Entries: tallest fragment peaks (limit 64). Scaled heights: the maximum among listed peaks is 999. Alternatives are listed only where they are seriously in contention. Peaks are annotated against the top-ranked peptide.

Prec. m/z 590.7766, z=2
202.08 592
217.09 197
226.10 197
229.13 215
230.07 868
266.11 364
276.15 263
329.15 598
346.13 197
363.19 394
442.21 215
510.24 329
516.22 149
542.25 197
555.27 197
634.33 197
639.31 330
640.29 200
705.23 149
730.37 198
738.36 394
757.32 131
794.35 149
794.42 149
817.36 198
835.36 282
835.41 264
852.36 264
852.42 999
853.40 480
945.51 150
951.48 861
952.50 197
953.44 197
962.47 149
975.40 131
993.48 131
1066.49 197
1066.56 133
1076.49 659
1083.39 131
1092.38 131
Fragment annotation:
ion	m/z
a2+	202.08
b2+	230.07
y2+	276.15
b3+	329.15
y3+	363.19
b5+	542.25
y6+	738.36
y7+	852.42
y8+	951.48
y9+	1066.49
Sequence: NDVNVEFSEK (prob. 99%)
Modified residues: none
Elemental formula: C50H77N13O20
Monoisotopic mass: 1179.5408 Da
Explained intensity: 43%
Backbone bonds with an ion: 7 of 9
From protein: Protein SGT1 homolog (SUGT1, Q9Y2Z0)
Taxon: Homo sapiens
Precursor neutral mass: 1179.539 Da

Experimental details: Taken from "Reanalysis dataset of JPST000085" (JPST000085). The sample was obtained from Homo sapiens. The sample: strain: 585A1 induced pluripotent stem cell line; material: cells. Protease: trypsin. These spectra were measured on TripleTOF 5600.